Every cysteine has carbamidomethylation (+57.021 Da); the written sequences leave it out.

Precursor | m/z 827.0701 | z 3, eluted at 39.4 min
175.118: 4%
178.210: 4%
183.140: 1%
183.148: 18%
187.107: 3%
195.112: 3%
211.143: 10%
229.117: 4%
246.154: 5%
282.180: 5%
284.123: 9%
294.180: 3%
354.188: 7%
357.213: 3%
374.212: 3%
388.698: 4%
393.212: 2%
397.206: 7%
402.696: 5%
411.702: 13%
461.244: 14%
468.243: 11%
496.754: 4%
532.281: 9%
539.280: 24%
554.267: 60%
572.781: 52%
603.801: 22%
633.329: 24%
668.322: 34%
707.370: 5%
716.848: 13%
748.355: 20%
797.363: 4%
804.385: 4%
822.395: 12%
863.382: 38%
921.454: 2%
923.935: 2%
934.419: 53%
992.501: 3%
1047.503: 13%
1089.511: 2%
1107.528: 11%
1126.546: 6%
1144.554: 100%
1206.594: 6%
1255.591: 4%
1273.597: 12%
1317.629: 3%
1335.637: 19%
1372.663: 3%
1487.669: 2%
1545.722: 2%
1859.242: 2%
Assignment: (+26)-PAKTDPADLGDVEPLADDTASQAR
Probability: 0.75
Observed mass: 2478.188 Da
Ion assignments:
y1	175.12
y2	246.15
y3	374.21
y4	461.24
y5	532.28
y6	633.33
y7	748.36
y8	863.38
y9	934.42
y10	1047.50
y11	1144.55
y11 2+	572.78
y12	1273.60
y13	1372.66
b2	195.11
b5	539.28
b7	707.37
b7 2+	354.19
b8	822.40
b8 2+	411.70
b9 2+	468.24
b10	992.50
b10 2+	496.75
b11	1107.53
b11 2+	554.27
b12	1206.59
b12 2+	603.80
b13	1335.64
b13 2+	668.32
b14 2+	716.85
b18 2+	923.94
y11-H2O	1126.55
y12-H2O	1255.59
b8-H2O	804.39
b8-H2O 2+	402.70
b11-H2O	1089.51
b13-H2O	1317.63
internal PL-CO	183.15
internal PL	211.14
internal DL	229.12
internal PLA	282.18
internal DPA	284.12
internal PADL	397.21

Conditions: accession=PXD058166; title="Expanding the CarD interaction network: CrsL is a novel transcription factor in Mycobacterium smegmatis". Material from Mycolicibacterium smegmatis was analysed. The sample: material: cells; genotype: CarD-FLAG; treatment: anhydrotetracycline induction; dose: 1 ng/mL anhydrotetracycline; time: stationary phase (24 h); medium: Middlebrook 7H9 with 0.2% glycerol and 0.05% Tween 80; extract: anti-FLAG immunoprecipitation eluate. The proteins underwent trypsin digestion. How were the spectra acquired? On Orbitrap Fusion Lumos, using HCD.